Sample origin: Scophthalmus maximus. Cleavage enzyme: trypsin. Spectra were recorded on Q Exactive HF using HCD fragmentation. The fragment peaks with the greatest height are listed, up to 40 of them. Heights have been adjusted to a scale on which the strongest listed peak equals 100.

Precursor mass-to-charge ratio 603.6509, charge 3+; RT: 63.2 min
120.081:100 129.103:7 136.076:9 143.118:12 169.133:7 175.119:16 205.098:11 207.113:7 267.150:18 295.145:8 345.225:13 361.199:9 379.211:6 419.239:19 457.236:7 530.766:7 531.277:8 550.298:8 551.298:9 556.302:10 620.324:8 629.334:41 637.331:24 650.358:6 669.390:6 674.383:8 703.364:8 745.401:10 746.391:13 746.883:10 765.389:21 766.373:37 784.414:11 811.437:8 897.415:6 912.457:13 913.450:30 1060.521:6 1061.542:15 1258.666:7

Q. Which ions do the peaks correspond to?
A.
imm(F): 120.08
imm(Y): 136.08
y1: 175.12
b2: 205.10
y3: 345.23
y9++: 531.28
y5-NH3: 556.30
y11-H2O++: 620.32
y11++: 629.33
y6: 674.38
y13++: 746.39
y7: 811.44
y9: 1061.54

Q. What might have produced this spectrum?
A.
1. FGISFPVSYHTLN[Deamidated]GIR: fairly high

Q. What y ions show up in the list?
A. y1, y3, y6, y7, y9, y11 and y13.

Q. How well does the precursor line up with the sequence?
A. The calculated value is m/z 603.6492, and the resulting error is +2.8 ppm.